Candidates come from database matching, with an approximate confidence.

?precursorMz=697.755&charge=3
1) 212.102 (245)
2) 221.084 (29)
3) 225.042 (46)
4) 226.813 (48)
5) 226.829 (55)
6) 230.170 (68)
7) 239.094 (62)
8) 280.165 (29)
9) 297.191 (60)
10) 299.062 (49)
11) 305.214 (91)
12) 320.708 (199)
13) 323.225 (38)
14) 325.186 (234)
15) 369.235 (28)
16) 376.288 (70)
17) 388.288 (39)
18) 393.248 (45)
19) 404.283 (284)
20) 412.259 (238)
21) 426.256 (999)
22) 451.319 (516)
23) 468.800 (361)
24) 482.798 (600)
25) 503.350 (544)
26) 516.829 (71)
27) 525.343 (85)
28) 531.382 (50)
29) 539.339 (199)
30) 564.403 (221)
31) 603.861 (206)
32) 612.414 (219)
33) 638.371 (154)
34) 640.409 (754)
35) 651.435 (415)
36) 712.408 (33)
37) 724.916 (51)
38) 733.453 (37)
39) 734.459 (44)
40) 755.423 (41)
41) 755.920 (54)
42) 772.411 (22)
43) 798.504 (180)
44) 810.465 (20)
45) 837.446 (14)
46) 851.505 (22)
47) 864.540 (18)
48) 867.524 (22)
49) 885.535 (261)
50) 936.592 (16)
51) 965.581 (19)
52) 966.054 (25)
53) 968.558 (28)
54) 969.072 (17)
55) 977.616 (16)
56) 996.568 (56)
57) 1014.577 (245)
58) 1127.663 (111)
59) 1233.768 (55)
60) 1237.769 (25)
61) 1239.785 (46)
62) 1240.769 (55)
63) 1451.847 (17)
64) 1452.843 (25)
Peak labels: 451.319: y1 +K[TMTpro] | 564.403: y2 +L | 651.435: y3 +S | 798.504: y4 +F | 885.535: y5 +S | 1014.577: y6 +E | 1127.663: y7 +L | 1451.847: y10 +PNL | 404.283: b1 +[TMTpro]-V | 503.350: b2 +V | 640.409: b3 +H | 320.708: b3++ | 369.235: b4++ +P | 851.505: b5 +N | 426.256: b5++ | 482.798: b6++ +L | 539.339: b7++ +L | 603.861: b8++ +E | 867.524: y5-H2O | 996.568: y6-H2O | 638.371: b9-H2O++ | 755.423: b11-H2O++ | 755.920: b11-NH3++ | 376.288: a1 | 612.414: a3 | 212.102: int PN | 325.186: int PNL | 305.214: tag ion | 1452.843: y10 isotope
Assignment: [TMTpro]-VVHPNLLESFSLK[TMTpro] (almost certain)
Modifications: a TMTpro tag on the N-terminus and a TMTpro tag on K13
Intensity explained: 79%
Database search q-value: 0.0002
Source protein: enoyl-CoA hydratase (Bd1836, Q6MM12)
Location: 186-198
Protein's organism: Bdellovibrio bacteriovorus
Measured neutral mass: 2090.243 Da

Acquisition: Derived from Bdellovibrio bacteriovorus HD100. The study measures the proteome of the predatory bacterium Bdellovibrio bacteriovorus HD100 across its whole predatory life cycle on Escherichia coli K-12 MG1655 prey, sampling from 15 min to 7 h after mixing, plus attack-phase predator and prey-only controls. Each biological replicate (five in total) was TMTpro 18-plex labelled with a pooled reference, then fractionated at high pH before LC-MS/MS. Experimental condition: strain: HD100 and K-12 MG1655; material: cell pellet; genotype: wild type; medium: Ca/HEPES buffer. The protease here was trypsin. The instrument used was Orbitrap Fusion Lumos.